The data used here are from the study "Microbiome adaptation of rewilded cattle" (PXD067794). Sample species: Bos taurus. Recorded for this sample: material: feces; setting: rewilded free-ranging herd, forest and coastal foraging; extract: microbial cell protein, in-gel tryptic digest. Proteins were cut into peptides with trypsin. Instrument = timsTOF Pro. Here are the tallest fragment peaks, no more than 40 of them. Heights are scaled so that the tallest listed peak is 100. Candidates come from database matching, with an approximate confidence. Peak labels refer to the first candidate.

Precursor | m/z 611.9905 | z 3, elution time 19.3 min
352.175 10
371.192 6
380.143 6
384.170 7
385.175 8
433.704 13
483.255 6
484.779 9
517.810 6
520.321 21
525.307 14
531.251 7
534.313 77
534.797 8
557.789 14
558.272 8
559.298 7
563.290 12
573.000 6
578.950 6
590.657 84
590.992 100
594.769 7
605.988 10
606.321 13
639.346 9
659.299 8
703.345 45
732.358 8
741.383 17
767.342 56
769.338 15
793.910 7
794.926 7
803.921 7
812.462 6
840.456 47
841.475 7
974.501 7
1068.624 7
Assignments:
ion	m/z
y6-CH4SO²⁺	352.175
b6²⁺	371.192
y6²⁺	384.170
y7²⁺	433.704
b8²⁺	484.779
b9-H2O²⁺	525.307
b9²⁺	534.313
precursor-CH4SO³⁺	590.657
precursor-CH4SO³⁺ iso1	590.992
precursor-H2O³⁺	605.988
precursor-NH3³⁺	606.321
y6-CH4SO	703.345
b6	741.383
y6	767.342
b13²⁺	793.910
y13-H2O²⁺	794.926
y13²⁺	803.921
a7	812.462
b7	840.456
Top hit: LNEREVVKVPM[+15.9949]M[+15.9949]QTK (confidence 90%)
Chemical formula: C77H136N22O25S2; Precursor mass error: +0.5 ppm; Bond coverage: 6 of 14; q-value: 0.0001; Species: Bos taurus; Observed mass: 1832.950 Da